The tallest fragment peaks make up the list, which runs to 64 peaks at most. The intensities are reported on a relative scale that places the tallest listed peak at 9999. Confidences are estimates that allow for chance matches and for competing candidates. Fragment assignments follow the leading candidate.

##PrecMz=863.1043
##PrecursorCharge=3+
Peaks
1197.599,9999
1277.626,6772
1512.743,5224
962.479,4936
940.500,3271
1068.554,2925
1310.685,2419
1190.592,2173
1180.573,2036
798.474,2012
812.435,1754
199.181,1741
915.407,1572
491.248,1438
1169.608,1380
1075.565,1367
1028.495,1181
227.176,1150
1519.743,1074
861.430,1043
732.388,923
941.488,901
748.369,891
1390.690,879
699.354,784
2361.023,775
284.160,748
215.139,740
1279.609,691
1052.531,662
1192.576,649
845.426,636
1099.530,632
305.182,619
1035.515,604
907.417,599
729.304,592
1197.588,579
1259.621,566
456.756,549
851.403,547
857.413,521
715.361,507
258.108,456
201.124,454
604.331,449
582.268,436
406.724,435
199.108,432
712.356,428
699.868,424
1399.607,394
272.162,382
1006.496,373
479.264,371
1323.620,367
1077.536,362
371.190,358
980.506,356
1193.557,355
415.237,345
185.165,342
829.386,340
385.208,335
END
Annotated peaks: 201.124 [internal IS] | 215.139 [internal LT] | 258.108 [internal QE] | 305.182 [y3] | 406.724 [b6++] | 491.248 [y5] | 604.331 [y6] | 699.354 [b5] | 715.361 [y7-NH3] | 732.388 [y7] | 748.369 [b12-NH3++] | 812.435 [b6] | 861.430 [y8] | 940.500 [b7] | 962.479 [y9] | 1068.554 [b8] | 1075.565 [y10] | 1077.536 [b18++] | 1169.608 [a9] | 1180.573 [b9-NH3] | 1190.592 [y11] | 1197.599 [b9] | 1259.621 [y12-H2O] | 1277.626 [y12] | 1310.685 [b10] | 1512.743 [b12] | 1519.743 [y14]
Putative peptide: RENK[+57.0215]NLQQEISDLTEQLGETGK, very low or [+57.0215]-RENKNLQQEISDLTEQLGETGK, very low or [+57.0215]-RENKNLQQEISDLTEQIGETGK, very low
Observed mass: 2586.291 Da

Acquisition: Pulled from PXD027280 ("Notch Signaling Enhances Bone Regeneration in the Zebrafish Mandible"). The specimen is from Danio rerio. Protease: trypsin. Spectra from Q Exactive HF. Processing: isotope clusters collapsed and converted to charge 1; other peaks left as measured.